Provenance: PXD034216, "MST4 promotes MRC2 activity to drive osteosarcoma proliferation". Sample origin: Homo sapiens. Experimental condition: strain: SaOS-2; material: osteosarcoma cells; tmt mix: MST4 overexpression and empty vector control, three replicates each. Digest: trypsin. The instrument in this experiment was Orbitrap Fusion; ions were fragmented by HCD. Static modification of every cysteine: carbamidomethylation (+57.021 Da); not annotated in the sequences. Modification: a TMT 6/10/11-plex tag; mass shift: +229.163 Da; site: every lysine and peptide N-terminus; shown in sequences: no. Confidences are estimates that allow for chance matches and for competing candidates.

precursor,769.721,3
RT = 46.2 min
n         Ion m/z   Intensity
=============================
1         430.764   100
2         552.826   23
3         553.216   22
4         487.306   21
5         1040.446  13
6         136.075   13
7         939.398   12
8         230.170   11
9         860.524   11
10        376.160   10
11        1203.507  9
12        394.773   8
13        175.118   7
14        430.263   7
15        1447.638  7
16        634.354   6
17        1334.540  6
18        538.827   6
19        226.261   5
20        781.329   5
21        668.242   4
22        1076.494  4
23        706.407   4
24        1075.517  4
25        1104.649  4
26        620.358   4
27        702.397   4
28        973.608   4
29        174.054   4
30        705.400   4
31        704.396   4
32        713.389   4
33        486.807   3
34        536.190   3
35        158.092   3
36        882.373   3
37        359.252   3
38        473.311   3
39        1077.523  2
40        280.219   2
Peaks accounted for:
136.08: Imm-Y
158.09: y1-17
175.12: y1
230.17: cleaved tag
376.16: y2-17
430.76: b4^2
487.31: b5^2
536.19: y3-17
552.83: b6^2
553.22: y3
634.35: b7^2
668.24: y4
704.40: b9-18^2
713.39: b9^2
781.33: y5
860.52: b4
882.37: y6
939.40: y7
973.61: b5
1040.45: y8
1104.65: b6
1203.51: y9
1334.54: y10
1447.64: y11
Peptide matches:
1. KGTDIMYTGTLDCW(+31.99)R	very likely, 90%
Mods: dioxidation on W14 | Elemental formula: C94[13C]8H161N23[15N]2O31S2 | Monoisotopic mass: 2306.1441 Da | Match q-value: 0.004 | Neutral mass: 2306.141 Da